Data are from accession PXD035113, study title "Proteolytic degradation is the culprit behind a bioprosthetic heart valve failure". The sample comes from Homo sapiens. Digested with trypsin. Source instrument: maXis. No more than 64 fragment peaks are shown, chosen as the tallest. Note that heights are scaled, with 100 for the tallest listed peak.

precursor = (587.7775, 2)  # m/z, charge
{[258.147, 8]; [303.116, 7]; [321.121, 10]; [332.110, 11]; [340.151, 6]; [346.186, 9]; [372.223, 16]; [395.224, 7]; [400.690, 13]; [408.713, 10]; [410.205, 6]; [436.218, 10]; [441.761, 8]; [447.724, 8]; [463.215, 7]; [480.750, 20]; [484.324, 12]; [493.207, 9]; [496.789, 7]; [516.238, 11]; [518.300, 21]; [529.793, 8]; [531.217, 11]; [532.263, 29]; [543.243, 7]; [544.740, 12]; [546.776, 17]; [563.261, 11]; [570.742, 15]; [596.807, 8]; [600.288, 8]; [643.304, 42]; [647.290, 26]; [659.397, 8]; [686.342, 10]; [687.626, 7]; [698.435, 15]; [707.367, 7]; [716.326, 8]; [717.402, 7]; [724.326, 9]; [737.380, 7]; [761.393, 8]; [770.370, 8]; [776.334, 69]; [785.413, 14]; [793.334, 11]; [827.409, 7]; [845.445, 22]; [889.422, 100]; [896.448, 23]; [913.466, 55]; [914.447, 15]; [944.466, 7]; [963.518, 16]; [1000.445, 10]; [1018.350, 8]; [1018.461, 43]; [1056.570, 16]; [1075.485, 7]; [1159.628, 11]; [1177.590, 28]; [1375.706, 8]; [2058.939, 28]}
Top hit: (+57.02)-VELEDWNGR
Confidence in the match: 70%
Other contenders: anything else, probability 30%
Neutral mass: 1173.540 Da
Labelled peaks: [(258.15, "a2"), (346.19, "y3"), (532.26, "y4"), (643.30, "b5"), (647.29, "y5"), (776.33, "y6"), (889.42, "y7"), (1000.45, "b8"), (1018.46, "y8")]